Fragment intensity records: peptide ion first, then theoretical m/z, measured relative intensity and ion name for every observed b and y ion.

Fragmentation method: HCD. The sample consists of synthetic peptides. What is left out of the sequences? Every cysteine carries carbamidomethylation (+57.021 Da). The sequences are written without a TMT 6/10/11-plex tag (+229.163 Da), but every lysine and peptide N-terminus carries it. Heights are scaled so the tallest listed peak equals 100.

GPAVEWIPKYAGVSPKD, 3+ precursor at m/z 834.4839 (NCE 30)
287.192 = 16 = b1
455.282 = 5 = b3
554.350 = 11 = b4
588.355 = 21 = y3
675.387 = 21 = y4
683.393 = 26 = b5
718.937 = 26 = b9++
760.448 = 100 = y10++
800.469 = 21 = b10++
816.990 = 11 = y11++
831.477 = 16 = y6
864.498 = 11 = b12++
869.472 = 26 = b6
902.514 = 11 = y7
910.030 = 11 = y12++
914.032 = 16 = b13++
957.548 = 16 = b14++
974.551 = 5 = y13++
982.556 = 37 = b7
1065.578 = 11 = y8
1108.130 = 5 = y16++
1519.888 = 11 = y10

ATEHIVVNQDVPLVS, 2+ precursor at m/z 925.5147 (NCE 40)
205.118 = 6 = y2
301.207 = 6 = b1
402.255 = 7 = b2
415.255 = 7 = y4
490.292 = 12 = b7++
531.298 = 50 = b3
547.314 = 8 = b8++
611.343 = 5 = b9++
668.357 = 100 = b4
668.857 = 13 = b10++
781.441 = 42 = b5
880.509 = 26 = b6
979.577 = 8 = b7
1093.620 = 4 = b8
1336.706 = 4 = b10

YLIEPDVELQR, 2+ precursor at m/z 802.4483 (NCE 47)
175.119 = 60 = y1
303.178 = 11 = y2
393.234 = 100 = b1
416.262 = 25 = y3
506.318 = 67 = b2
545.304 = 6 = y4
619.402 = 28 = b3
644.373 = 40 = y5
748.444 = 27 = b4
759.400 = 2 = y6
856.452 = 17 = y7
960.524 = 11 = b6
985.495 = 2 = y8
1211.663 = 2 = y10

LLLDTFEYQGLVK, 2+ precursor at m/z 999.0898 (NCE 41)
343.254 = 100 = b1
376.276 = 61 = y1
456.338 = 67 = b2
475.344 = 28 = y2
569.422 = 22 = b3
588.428 = 9 = y3
645.450 = 25 = y4
684.449 = 66 = b4
773.508 = 8 = y5
785.497 = 20 = b5
932.565 = 10 = b6
936.572 = 7 = y6
1061.608 = 21 = b7
1065.614 = 3 = y7
1212.683 = 2 = y8
1224.671 = 5 = b8
1313.730 = 3 = y9
1352.730 = 3 = b9
1409.751 = 3 = b10
1428.757 = 1 = y10

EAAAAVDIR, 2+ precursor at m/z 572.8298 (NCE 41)
175.119 = 48 = y1
288.203 = 100 = y2
359.213 = 21 = b1
403.230 = 3 = y3
430.250 = 15 = b2
501.287 = 24 = b3
502.298 = 3 = y4
572.324 = 40 = b4
573.336 = 23 = y5
643.361 = 42 = b5
644.373 = 8 = y6
715.410 = 5 = y7
742.430 = 7 = b6
786.447 = 12 = y8
857.457 = 39 = b7
970.541 = 3 = b8